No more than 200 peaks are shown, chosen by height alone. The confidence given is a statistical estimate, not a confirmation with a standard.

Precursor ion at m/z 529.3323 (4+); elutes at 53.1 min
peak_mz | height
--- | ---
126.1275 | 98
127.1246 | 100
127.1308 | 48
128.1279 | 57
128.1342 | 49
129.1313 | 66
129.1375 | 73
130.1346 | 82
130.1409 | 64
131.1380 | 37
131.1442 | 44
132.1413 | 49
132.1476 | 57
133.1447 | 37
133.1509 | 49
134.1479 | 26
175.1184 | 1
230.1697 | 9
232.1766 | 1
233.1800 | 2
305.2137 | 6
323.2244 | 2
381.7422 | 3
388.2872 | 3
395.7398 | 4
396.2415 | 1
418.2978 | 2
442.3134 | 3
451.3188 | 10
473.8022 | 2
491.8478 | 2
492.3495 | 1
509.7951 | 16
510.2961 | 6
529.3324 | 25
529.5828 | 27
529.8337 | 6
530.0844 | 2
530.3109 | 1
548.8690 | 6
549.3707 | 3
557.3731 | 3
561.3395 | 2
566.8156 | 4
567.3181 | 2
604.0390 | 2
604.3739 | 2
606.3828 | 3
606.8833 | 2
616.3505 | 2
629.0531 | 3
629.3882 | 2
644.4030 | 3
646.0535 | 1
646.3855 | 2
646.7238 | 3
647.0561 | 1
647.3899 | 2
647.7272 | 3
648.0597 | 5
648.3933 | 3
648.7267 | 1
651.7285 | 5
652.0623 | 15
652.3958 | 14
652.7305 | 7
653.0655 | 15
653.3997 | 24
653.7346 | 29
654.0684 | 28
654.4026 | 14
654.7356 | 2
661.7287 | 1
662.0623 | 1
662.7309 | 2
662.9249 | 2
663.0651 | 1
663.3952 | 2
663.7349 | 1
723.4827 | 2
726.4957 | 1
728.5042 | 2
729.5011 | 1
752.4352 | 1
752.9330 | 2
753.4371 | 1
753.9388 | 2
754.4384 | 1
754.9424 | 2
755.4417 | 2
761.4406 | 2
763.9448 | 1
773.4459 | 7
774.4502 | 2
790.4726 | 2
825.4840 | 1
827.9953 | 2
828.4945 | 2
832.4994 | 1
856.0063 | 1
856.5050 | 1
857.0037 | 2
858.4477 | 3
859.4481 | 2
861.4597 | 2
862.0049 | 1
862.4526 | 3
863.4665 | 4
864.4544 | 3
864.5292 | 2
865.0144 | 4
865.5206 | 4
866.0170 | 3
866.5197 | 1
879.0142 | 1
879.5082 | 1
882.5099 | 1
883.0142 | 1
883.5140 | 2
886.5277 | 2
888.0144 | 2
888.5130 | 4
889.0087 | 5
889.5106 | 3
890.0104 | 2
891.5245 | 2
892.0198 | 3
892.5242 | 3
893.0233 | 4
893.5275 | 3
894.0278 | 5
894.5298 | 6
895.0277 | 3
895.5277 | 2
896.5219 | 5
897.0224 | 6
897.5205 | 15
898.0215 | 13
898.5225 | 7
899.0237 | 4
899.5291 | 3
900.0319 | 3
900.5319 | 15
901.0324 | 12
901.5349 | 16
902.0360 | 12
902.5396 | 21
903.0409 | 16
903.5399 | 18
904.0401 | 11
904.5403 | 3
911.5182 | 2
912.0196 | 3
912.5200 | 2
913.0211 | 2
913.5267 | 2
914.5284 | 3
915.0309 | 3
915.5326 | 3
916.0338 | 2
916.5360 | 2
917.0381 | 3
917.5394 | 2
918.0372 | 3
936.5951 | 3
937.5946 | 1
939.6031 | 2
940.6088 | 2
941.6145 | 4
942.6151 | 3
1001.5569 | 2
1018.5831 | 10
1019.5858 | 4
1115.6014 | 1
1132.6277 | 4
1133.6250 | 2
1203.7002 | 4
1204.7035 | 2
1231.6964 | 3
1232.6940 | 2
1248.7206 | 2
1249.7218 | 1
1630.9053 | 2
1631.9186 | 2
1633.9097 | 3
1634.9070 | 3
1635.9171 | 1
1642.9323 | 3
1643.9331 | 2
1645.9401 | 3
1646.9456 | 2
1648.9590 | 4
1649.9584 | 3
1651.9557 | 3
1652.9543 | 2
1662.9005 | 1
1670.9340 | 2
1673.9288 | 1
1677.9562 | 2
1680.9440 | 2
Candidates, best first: {"(tmtpro)-LRSEIDNVK(tmtpro)K(tmtpro)": 0.99}
Chemical formula: C75[13C]21H167N19[15N]6O26
Theoretical neutral mass: 2113.3041 Da
Precursor mass error: -1.9 ppm
Explained intensity: 65%
Bonds covered: 7 of 9
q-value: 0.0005
Source protein: Keratin, type II cytoskeletal 1 (KRT1, P04264)
Residues: 408-417
Order not fixed by the main ion series: R2-E4
Peak annotations: 451.3188 y1, 442.3134 y2^2+, 491.8478 y3^2+, 548.8690 y4^2+, 606.3828 y5^2+, 662.9249 y6^2+, 418.2978 b1, 790.4726 b4, 395.7398 b4^2+, 1018.5831 b6, 509.7951 b6^2+, 1132.6277 b7, 566.8156 b7^2+, 1231.6964 b8, 616.3505 b8^2+, 832.4994 b9^2+, 557.3731 b2-NH3, 644.4030 b3-NH3, 773.4459 b4-NH3, 886.5277 b5-NH3, 1001.5569 b6-NH3, 1115.6014 b7-NH3, 1203.7002 a8, 529.3324 p^4+, 761.4406 DNVK(tmtpro) internal, 305.2137 tag ion, 126.1275 reporter ion, 127.1246 reporter ion, 127.1308 reporter ion, 128.1279 reporter ion, 128.1342 reporter ion, 129.1313 reporter ion, 129.1375 reporter ion, 130.1346 reporter ion, 130.1409 reporter ion, 131.1380 reporter ion, 131.1442 reporter ion, 132.1413 reporter ion, 132.1476 reporter ion, 133.1447 reporter ion, 133.1509 reporter ion, 134.1479 reporter ion, 396.2415 b4^2+ iso1, 492.3495 y3^2+ iso1, 510.2961 b6^2+ iso1, 529.5828 p^4+ iso1, 529.8337 p^4+ iso2, 530.0844 p^4+ iso3, 549.3707 y4^2+ iso1, 567.3181 b7^2+ iso1, 606.8833 y5^2+ iso1, 774.4502 b4-NH3 iso1, 1019.5858 b6 iso1, 1133.6250 b7 iso1, 1204.7035 a8 iso1, 1232.6940 b8 iso1

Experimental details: The sample originates from Homo sapiens. Proteins were subjected to digestion with trypsin. MS/MS on Orbitrap Exploris 480, fragmentation by HCD.